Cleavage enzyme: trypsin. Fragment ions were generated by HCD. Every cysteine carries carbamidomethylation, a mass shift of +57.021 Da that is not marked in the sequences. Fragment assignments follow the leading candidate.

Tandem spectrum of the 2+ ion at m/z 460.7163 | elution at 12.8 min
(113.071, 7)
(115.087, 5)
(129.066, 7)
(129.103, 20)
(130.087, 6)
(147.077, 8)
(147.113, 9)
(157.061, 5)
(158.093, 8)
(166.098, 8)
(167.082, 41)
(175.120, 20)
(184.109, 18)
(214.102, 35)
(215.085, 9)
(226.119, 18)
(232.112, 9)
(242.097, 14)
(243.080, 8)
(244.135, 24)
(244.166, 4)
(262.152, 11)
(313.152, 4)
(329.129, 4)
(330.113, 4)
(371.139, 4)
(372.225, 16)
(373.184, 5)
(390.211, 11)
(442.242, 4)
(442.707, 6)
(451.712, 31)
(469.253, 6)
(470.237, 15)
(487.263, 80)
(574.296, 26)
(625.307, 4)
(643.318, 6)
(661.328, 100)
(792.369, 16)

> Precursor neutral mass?
919.418 Da, where the mass equals 2 times (m/z − 1.00728).

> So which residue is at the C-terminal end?
R (arginine).

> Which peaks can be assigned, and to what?
661.328 y6, 487.263 y4, 451.712 prec-18^2, 574.296 y5, 244.135 y4^2, 175.120 y1, 226.119 internal PQ, 792.369 y7, 470.237 y4-17, 242.097 b2-18, 262.152 y2, 390.211 y3, 232.112 a2, 243.080 b2-17, 158.093 y1-17, 643.318 y6-18, 469.253 y4-18, 373.184 y3-17, 329.129 b3-18, 330.113 b3-17, 313.152 internal SPQ

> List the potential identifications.
QMSSPQSR
Posterior probability: 0.99

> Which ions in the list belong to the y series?
y1, y2, y3, y4, y5, y6 and y7.